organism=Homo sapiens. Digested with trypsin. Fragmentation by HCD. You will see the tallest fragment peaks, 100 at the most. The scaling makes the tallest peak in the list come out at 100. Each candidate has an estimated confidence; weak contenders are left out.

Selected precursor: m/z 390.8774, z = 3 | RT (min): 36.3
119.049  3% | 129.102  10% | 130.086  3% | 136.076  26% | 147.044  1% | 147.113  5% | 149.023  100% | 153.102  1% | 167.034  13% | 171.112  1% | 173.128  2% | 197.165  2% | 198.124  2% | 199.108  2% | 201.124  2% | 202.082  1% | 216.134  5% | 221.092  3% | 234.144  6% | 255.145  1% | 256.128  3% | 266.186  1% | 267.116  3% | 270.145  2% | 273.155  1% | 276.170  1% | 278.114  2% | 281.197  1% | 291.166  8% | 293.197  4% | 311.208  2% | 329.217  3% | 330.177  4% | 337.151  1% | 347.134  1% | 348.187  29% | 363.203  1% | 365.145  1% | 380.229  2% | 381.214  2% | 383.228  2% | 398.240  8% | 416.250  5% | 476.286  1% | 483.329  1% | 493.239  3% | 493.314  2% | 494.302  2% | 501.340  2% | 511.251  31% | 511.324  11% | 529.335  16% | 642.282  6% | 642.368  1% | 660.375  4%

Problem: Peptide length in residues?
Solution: A total of 11 residues.

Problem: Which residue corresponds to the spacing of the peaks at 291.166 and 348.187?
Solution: Gap: 57.021 | Match: glycine (G) | Residue mass: 57.021

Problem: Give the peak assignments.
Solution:
m/z 147.11: y1 +K
m/z 234.14: y2 +S
m/z 291.17: y3 +G
m/z 348.19: y4 +G
m/z 511.25: y5 +Y
m/z 256.13: y5(2+)
m/z 216.13: b2 +KS
m/z 329.22: b3 +I
m/z 416.25: b4 +S
m/z 529.34: b5 +L
m/z 660.38: b6 +M
m/z 129.10: y1-H2O
m/z 130.09: y1-NH3
m/z 273.16: y3-H2O
m/z 330.18: y4-H2O
m/z 493.24: y5-H2O
m/z 198.12: b2-H2O
m/z 199.11: b2-NH3
m/z 311.21: b3-H2O
m/z 398.24: b4-H2O
m/z 511.32: b5-H2O
m/z 642.37: b6-H2O
m/z 501.34: a5
m/z 173.13: internal SI-CO
m/z 201.12: internal SI
m/z 202.08: internal GGS
m/z 221.09: internal YG
m/z 278.11: internal YGG
m/z 365.15: internal YGGS
m/z 136.08: immonium Y

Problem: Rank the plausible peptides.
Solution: KSISLMYGGSK, 0.99

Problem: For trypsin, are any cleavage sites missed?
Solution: It contains 1, located after K1.

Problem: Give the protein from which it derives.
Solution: Src-like-adapter (SLA, Q13239), residues 252 to 262.

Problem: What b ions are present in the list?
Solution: b2, b3, b4, b5 and b6.